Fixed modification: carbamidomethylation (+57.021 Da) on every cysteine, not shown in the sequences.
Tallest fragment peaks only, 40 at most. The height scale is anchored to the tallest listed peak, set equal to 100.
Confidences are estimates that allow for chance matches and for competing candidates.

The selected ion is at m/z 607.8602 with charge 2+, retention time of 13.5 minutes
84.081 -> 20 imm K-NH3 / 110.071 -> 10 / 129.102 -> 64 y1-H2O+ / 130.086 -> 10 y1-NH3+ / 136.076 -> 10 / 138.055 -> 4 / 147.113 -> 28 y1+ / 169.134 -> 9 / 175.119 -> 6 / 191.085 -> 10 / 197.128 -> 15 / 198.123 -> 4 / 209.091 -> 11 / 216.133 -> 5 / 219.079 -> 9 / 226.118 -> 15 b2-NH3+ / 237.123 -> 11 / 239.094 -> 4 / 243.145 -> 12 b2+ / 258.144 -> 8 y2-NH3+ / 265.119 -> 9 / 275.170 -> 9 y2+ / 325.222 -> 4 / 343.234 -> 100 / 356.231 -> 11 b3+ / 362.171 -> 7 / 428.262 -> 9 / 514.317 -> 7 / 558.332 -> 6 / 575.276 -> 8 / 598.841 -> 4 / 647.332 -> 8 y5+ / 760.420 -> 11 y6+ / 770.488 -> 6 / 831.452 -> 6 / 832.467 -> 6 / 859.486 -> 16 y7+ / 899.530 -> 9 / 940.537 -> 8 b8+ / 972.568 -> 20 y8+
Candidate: NKLVLKEDQK, 99%
PTMs: none
Matched intensity: 45%
Bonds covered: 6 of 9
Protein: Ubiquitin carboxyl-terminal hydrolase 47 (A0A7M7QBM2)
Location: 1030-1039

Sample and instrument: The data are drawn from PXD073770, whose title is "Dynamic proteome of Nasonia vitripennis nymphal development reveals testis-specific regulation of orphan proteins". Source species: Nasonia vitripennis. The protease here was trypsin. Spectra were acquired on Q Exactive HF.